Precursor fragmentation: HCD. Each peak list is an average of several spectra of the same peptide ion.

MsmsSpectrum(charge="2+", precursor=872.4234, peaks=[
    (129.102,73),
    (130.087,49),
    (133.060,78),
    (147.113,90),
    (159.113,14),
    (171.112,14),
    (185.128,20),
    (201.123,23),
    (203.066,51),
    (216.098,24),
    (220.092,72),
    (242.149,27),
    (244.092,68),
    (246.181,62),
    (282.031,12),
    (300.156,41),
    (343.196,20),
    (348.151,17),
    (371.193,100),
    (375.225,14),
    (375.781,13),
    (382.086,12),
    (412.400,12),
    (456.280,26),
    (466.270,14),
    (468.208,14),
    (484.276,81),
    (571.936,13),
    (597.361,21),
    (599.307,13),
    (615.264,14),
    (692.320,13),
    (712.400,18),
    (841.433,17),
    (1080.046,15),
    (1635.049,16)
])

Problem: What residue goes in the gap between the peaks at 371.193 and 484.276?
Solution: Gap 113.083: leucine or isoleucine (L/I), residue mass 113.084.

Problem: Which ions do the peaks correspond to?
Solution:
  133.060 y1+ +N
  220.092 y2+ +S
  348.151 y3+ +Q
  185.128 b2+ +IA
  300.156 b3+ +D
  371.193 b4+ +A
  484.276 b5+ +L
  597.361 b6+ +I
  712.400 b7+ +N(deam)
  841.433 b8+ +E
  203.066 y2-NH3+
  466.270 b5-H2O+
  343.196 a4+
  456.280 a5+
  216.098 internal QS
  242.149 internal LQ
  244.092 internal QD

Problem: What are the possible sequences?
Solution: IADALIN(deam)EAQQDLQSN (almost certain)

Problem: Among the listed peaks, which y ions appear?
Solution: y1, y2 and y3.

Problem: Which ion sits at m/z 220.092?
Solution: That's y2+ at m/z 220.092, in other words the last 2 residues (SN), charge 1+.

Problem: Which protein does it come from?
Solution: Negative regulator of flagellin synthesis (flgM, P0AEM4), residues 82 to 97.